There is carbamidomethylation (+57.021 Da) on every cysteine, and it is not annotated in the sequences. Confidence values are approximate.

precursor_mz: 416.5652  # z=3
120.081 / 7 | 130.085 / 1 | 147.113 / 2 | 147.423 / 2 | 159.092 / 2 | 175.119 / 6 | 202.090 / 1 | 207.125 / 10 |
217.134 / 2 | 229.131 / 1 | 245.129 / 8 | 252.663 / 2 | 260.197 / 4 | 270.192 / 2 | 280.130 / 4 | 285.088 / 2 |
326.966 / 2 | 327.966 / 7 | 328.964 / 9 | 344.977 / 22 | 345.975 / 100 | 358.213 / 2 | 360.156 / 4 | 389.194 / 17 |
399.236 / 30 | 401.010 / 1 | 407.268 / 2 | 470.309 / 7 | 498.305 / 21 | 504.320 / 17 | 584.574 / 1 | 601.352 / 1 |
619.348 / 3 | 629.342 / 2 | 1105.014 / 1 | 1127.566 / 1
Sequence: RIEVMDPFIK
How sure: 0.99
Other contenders: -
Intensity explained: 35% | Bond coverage: 8 of 9 | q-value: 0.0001 | Neutral mass: 1246.674 Da | Residues whose order the peaks leave open: R1-I2
Peak labels:
  120.081 imm. F
  130.085 y(1)-NH3
  147.113 y(1)
  252.663 y(4)(2+)
  260.197 y(2)
  270.192 b(2)
  358.213 PFI internal
  360.156 DPF internal
  399.236 b(3)
  407.268 y(3)
  470.309 a(4)
  498.305 b(4)
  504.320 y(4)
  601.352 a(5)
  619.348 y(5)
  629.342 b(5)

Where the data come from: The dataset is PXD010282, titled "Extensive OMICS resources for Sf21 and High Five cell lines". The study covers Spodoptera frugiperda and Trichoplusia ni. Enzyme used for proteolysis: trypsin. The software merged each recognised isotope cluster into one peak at charge 1.